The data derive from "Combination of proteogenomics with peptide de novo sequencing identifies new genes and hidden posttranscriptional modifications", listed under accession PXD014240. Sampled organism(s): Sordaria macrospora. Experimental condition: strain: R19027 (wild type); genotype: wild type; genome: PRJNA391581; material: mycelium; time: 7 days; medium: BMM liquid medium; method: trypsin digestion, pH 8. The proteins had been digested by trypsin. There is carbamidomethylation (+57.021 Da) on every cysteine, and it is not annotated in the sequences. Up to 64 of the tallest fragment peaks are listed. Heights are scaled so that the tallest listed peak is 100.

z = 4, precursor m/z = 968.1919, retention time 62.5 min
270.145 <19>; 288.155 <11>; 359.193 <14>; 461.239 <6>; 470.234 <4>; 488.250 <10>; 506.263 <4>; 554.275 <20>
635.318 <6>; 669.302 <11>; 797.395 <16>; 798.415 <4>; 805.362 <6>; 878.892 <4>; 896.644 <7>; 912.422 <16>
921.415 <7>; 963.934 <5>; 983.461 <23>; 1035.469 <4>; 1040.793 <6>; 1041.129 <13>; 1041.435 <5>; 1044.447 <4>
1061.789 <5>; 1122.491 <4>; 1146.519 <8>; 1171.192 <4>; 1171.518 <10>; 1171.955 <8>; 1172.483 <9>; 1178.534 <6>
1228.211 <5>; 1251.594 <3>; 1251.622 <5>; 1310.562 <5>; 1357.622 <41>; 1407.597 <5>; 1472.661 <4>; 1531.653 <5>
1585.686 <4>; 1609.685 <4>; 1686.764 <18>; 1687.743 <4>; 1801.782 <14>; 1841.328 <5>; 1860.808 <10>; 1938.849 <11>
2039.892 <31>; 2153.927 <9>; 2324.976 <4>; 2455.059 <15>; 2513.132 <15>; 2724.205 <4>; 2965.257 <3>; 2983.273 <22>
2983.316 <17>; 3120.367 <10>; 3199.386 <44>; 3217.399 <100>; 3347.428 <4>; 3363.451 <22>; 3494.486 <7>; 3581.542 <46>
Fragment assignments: b3-H2O = 270.145; b3 = 288.155; b4 = 359.193; b5-H2O = 488.250; b5 = 506.263; y4 = 554.275; b6-H2O = 635.318; y5 = 669.302; y6 = 797.395; y7 = 912.422; p-NH3++++ = 963.934; y8 = 983.461; y28+++ = 1040.793; y28+++ iso1 = 1041.129; y9 = 1146.519; y31+++ = 1171.192; b22++ = 1171.518; b12 = 1251.622; y11 = 1357.622; y14 = 1585.686; y15 = 1686.764; y16 = 1801.782; y33++ = 1841.328; y17 = 1938.849; y18 = 2039.892; y21-H2O = 2324.976; b24 = 2513.132; b26 = 2724.205; y27-H2O = 2965.257; y27 = 2983.316; y28 = 3120.367; y29-H2O = 3199.386; y29 = 3217.399; y30-NH3 = 3347.428; y31-NH3 = 3494.486
Top hit: TSVAFFPHGLGHYLGMDTHDTGGNPNYADKDTMFR [99%]
PTMs: none | Elemental formula: C171H245N47O53S2 | Theoretical neutral mass: 3868.7362 Da | Bonds covered: 21 of 34 | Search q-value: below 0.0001 | Protein: Xaa-Pro aminopeptidase (SMACR_04549, A0A8S8ZHE1) | Position in protein: 375-409 | Protein's organism: Sordaria macrospora | Precursor neutral mass: 3868.738 Da